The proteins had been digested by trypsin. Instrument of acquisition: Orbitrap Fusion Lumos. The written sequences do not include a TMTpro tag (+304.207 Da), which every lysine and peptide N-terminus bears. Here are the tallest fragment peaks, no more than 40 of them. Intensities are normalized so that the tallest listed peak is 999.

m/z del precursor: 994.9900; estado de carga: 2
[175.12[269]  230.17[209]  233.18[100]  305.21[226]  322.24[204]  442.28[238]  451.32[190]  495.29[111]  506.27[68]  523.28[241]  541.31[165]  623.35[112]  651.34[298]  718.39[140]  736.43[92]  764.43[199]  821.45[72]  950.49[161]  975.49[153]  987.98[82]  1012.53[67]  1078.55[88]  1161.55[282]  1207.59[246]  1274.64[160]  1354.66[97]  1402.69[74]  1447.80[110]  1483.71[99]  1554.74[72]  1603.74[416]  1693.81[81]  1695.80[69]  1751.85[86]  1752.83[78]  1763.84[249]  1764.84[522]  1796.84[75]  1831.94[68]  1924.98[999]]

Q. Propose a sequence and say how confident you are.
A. W[+31.9898]QIGEQEFEALM[+15.9949]R (0.90)

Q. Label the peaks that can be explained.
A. 175.12 = y1 | 506.27 = y4 | 523.28 = b1 | 651.34 = b2 | 764.43 = b3 | 821.45 = b4 | 950.49 = b5 | 1078.55 = b6 | 1207.59 = b7 | 1354.66 = b8 | 1483.71 = b9 | 1554.74 = b10 | 442.28 = y4-CH4SO | 718.39 = y6-CH4SO | 975.49 = y8-CH4SO | 1161.55 = y10-CH4SO | 1274.64 = y11-CH4SO | 1402.69 = y12-CH4SO | 1796.84 = b12-H2O | 495.29 = a1 | 623.35 = a2 | 736.43 = a3 | 305.21 = cleaved tag